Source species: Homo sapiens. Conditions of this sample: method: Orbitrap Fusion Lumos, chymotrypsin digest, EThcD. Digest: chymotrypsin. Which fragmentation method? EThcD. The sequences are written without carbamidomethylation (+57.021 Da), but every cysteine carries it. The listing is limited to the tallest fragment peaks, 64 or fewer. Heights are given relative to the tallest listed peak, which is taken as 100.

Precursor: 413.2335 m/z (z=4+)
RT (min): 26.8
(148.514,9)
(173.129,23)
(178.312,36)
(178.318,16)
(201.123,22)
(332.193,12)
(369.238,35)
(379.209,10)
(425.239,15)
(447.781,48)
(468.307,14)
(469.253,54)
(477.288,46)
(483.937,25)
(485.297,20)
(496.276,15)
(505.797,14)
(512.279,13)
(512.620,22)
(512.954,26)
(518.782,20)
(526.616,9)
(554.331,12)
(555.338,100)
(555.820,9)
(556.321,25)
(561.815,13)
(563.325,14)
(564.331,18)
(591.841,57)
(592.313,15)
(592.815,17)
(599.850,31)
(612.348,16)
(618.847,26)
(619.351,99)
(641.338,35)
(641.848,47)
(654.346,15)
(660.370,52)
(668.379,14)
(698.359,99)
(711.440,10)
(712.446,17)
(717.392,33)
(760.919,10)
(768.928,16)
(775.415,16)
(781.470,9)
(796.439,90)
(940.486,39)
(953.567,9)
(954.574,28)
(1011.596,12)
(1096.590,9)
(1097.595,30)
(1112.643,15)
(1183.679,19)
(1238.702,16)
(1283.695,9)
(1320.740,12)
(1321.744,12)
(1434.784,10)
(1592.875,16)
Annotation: 555.338 z5; 698.359 c7; 591.841 z11^2; 469.253 c4; 660.370 z12^2; 641.848 c12^2; 477.288 z8^2; 940.486 c9; 369.238 z3; 641.338 c6; 717.392 z13^2; 599.850 y11^2; 954.574 z8+1; 512.954 c14^3 M+1; 556.321 z10^2; 483.937 y13^3; 173.129 a2; 512.620 c14^3; 201.123 b2; 485.297 y8^2; 1183.679 z11+1; 564.331 y10^2; 712.446 z6+1; 592.815 c11^2 M+1; 1112.643 z10+1; 592.313 c11^2; 505.797 z9^2; 468.307 z4; 668.379 y12^2; 554.331 y5-17; 1011.596 z9+1; 332.193 c3; 1321.744 z12+1 M+1; 1320.740 z12+1; 711.440 z6; 1434.784 z13+1; 1096.590 c10; 555.820 y10-17^2; 953.567 z8
Candidate sequences: {"SINHATGEIRSVRPL": "99%"}
Formula: C70H120N24O22
Theoretical neutral mass: 1648.9009 Da
Precursor mass error: +2.4 ppm
Backbone bonds with an ion: 11 of 14
From protein: Protocadherin Fat 4 (FAT4, Q6V0I7)
Residues: 2717-2731
Organism: Homo sapiens
Neutral mass: 1648.905 Da
Residues the ladder does not order: S1-I2, E8-I9, R13-P14